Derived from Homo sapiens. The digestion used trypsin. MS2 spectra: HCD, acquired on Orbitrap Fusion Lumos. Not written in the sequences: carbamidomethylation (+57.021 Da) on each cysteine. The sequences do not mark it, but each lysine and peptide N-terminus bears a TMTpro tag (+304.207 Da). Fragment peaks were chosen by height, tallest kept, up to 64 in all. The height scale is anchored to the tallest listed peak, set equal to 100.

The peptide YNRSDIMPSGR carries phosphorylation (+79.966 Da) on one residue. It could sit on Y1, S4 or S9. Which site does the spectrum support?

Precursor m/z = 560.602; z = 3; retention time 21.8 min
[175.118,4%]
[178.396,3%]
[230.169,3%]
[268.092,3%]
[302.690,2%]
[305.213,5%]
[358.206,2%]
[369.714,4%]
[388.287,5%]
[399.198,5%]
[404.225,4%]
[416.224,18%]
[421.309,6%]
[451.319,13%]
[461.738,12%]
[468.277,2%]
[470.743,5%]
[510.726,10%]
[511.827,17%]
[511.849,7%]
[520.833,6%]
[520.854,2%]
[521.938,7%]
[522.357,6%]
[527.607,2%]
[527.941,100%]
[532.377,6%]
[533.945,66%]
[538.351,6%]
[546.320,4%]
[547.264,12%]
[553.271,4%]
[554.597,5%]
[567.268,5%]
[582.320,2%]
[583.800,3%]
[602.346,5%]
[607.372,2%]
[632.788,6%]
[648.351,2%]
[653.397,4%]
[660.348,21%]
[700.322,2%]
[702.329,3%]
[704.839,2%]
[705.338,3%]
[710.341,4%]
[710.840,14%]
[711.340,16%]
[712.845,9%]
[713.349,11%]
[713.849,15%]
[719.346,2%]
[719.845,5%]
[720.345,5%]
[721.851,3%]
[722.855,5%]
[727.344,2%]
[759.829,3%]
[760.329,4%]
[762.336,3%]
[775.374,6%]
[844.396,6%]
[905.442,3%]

Assigned site S4: YNRS(ph)DIMPSGR. The ion evidence from b3 2+ at 369.714, b1 at 468.277 and b2 at 582.320 matches a modified S4 and not a modification on Y1. Modification at S4 explains y4 at 416.224, y5 at 547.264 and y6 at 660.348; modification at S9 does not.

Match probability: 0.99
Matched peaks: 175.12 y1 | 416.22 y4 | 547.26 y5 | 660.35 y6 | 775.37 y7 | 468.28 b1 | 582.32 b2 | 369.71 b3 2+ | 510.73 b5 2+ | 567.27 b6 2+ | 632.79 b7 2+ | 399.20 y4-NH3 | 844.40 y8-H3PO4 | 404.23 b4-H3PO4 2+ | 461.74 b5-H3PO4 2+ | 583.80 b7-H3PO4 2+ | 527.94 precursor-H3PO4 3+ | 554.60 precursor-H2O 3+ | 305.21 intact tag